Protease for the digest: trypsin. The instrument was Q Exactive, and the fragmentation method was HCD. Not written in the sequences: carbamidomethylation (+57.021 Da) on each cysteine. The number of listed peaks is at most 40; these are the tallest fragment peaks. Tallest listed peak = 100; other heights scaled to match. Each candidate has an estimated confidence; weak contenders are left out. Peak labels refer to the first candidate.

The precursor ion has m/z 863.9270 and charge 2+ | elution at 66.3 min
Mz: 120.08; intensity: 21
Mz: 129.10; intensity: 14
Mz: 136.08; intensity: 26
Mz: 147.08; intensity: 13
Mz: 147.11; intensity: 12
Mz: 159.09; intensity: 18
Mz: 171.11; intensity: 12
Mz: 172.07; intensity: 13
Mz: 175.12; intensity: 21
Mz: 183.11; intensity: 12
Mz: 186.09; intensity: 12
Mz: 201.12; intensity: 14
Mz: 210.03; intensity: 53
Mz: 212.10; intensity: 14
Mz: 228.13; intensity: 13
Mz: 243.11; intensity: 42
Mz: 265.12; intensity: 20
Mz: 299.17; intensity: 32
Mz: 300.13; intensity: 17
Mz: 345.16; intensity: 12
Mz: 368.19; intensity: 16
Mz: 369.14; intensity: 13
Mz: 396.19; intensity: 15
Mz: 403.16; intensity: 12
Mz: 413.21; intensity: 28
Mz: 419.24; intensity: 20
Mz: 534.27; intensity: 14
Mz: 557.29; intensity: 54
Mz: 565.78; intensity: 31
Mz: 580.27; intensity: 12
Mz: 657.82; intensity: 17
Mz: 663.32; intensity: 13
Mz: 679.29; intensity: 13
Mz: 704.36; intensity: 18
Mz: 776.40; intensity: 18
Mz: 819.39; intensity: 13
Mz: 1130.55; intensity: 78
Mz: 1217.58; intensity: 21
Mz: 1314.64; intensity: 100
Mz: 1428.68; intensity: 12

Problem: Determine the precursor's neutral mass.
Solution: 1725.839 Da. Working: subtract the proton mass 1.00728 from the m/z, then multiply by 2.

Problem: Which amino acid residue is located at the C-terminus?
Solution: Arginine (R)

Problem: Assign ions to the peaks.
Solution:
175.12 y1 +R
419.24 y3 +MI
534.27 y4 +D
663.32 y5 +E
776.40 y6 +L
1130.55 y9 +PQE
565.78 y9++
1217.58 y10 +S
1314.64 y11 +P
657.82 y11++
1428.68 y12 +N
171.11 b2 +LG
299.17 b3 +Q
413.21 b4 +N
396.19 b4-NH3
580.27 b6-NH3
186.09 int. GQ
212.10 int. NP
243.11 int. QN
300.13 int. GQN

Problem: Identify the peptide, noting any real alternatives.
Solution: LGQNPSPQELEDMIR
Conf.: 99%
Runners-up: nothing close

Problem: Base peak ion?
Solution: At m/z 1314.64 the ion is y11, which denotes the last 11 residues (PSPQELEDMIR), charge 1+.